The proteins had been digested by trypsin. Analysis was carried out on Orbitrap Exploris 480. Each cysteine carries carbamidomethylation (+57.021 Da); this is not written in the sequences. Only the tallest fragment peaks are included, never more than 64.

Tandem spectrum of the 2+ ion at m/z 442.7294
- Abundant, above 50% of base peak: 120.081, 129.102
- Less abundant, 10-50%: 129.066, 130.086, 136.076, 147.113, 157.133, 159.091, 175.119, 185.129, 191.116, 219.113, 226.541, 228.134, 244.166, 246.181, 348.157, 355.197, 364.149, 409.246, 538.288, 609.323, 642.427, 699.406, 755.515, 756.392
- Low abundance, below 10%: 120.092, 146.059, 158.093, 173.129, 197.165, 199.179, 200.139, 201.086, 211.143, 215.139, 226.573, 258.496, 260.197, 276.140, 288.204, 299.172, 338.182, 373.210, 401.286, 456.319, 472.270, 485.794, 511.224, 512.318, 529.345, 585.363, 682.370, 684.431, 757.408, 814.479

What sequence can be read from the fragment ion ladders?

Charge 2+ and m/z 442.7294 put the neutral mass of the precursor at 883.444 Da.

The y ions, taken from the C-terminus, build up from water plus a proton (19.018):
y1 147.113: +128.095 = K
y2 246.181: +99.068 = V
y3 409.246: +163.065 = Y
y4 538.288: +129.042 = E
y5 609.323: +71.035 = A
y6 756.392: +147.069 = F
Final y -> MH+: 128.06 = perhaps Q, or A + G (order unknown)

Combined: [128.06 Da]FAEYVK. These steps give only the mass of each gap.

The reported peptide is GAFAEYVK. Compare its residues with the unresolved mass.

128.06 Da is GA, whose residues add up to 128.059.
Whole peptide: calculated 883.444 Da, measured 883.444.

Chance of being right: 99%
Labelled peaks: 120.081 (immonium F), 129.066 (b2+), 129.102 (y1-H2O+), 130.086 (y1-NH3+), 136.076 (immonium Y), 147.113 (y1+), 246.181 (y2+), 348.157 (internal-FAE), 364.149 (internal-AEY), 409.246 (y3+), 538.288 (y4+), 609.323 (y5+), 756.392 (y6+)
Probably co-isolated: ALNLVEPK, charge 2, m/z 442.27; its peaks: 185.129 (b2+), 244.166 (y2+), 299.172 (b3+), 373.210 (y3+), 585.363 (y5+), 699.406 (y6+)